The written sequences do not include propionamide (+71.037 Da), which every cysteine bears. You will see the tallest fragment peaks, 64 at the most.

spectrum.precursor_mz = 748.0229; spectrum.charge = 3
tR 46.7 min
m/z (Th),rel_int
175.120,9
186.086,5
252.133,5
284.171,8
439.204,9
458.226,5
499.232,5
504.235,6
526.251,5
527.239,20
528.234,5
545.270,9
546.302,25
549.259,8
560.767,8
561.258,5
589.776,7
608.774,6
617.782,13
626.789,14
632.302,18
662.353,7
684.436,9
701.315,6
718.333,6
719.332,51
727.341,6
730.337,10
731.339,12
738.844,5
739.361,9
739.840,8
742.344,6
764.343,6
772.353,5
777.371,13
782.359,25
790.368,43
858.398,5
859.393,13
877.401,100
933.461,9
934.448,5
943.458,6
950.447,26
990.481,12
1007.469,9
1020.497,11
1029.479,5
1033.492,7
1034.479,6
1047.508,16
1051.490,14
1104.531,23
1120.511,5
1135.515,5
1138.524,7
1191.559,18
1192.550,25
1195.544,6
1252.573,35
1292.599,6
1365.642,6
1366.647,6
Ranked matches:
1) GQGFHPSAPATSGGLSASSSSSHK (0.99)
Modifications: none | Chemical formula: C93H144N30O35 | Calculated monoisotopic mass: 2241.0410 Da | Error: +2.6 ppm | Matched intensity: 72% | Cleavages seen: 14 of 23 | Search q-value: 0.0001 | Source protein: Ubinuclein-1 (UBN1, Q9NPG3) | Species: Homo sapiens | Order taken from the database: G1-Q2, G3-H5, P6-A8, P9-A10, H23-K24
Ion assignments: {"284.171": "y2 +HK", "545.270": "y5 +SSS", "632.302": "y6 +S", "719.332": "y7 +S", "790.368": "y8 +A", "877.401": "y9 +S", "439.204": "y9++", "990.481": "y10 +L", "1047.508": "y11 +G", "1104.531": "y12 +G", "1191.559": "y13 +S", "1292.599": "y14 +T", "858.398": "y19++", "186.086": "b2 +GQ", "527.239": "b5 +GFH", "782.359": "b8 +PSA", "950.447": "b10 +PA", "1051.490": "b11 +T", "526.251": "b11++", "1138.524": "b12 +S", "1195.544": "b13 +G", "1252.573": "b14 +G", "626.789": "b14++", "1365.642": "b15 +L", "528.234": "y5-NH3", "701.315": "y7-H2O", "772.353": "y8-H2O", "859.393": "y9-H2O", "1029.479": "y11-H2O", "764.343": "b8-H2O", "1033.492": "b11-H2O", "1034.479": "b11-NH3", "1120.511": "b12-H2O", "560.767": "b12-H2O++", "561.258": "b12-NH3++", "617.782": "b14-H2O++", "718.333": "b16-NH3++", "742.344": "p-NH3+++", "1366.647": "b15 isotope"}

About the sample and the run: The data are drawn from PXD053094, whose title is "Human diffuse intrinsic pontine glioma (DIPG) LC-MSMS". Material from Homo sapiens was analysed. Digested with trypsin. Acquired on Q Exactive HF with HCD.